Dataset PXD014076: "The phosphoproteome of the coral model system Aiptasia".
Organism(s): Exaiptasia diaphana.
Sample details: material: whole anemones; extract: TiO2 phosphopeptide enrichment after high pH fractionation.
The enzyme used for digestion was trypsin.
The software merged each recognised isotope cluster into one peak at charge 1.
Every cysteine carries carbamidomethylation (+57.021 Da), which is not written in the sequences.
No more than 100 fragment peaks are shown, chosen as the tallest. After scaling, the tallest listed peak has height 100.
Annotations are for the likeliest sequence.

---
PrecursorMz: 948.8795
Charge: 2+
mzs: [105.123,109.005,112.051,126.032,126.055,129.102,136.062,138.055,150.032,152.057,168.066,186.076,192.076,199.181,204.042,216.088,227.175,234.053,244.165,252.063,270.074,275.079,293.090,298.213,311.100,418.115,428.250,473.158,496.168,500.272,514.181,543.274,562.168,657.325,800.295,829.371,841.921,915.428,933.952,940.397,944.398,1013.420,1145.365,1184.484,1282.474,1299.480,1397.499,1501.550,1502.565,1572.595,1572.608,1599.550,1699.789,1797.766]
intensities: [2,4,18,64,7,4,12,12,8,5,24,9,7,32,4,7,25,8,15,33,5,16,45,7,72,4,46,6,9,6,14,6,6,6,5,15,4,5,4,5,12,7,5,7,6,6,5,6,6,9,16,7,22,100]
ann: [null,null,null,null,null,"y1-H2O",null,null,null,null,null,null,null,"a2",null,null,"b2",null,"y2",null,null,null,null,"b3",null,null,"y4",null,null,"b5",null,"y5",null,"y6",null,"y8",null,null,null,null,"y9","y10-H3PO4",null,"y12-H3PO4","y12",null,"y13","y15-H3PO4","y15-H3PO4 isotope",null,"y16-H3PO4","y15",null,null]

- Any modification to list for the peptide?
  Yes. Modification(s): phosphorylation on S9.

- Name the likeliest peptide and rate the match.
  IIASDDGNS[Phospho]DGDNDPSPK - 0.99

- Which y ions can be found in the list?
  y2, y4, y5, y6, y8, y9, y12, y13 and y15.

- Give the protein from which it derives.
  RNA polymerase-associated protein CTR9 homolog (A0A913Y5C5), residues 984 to 1001.

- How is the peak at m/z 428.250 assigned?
  mz=428.250; ion=y4; description=the last 4 residues (PSPK), charge 1+

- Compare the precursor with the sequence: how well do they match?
  The calculated m/z equals 948.8784; accordingly, the error equals +1.2 ppm.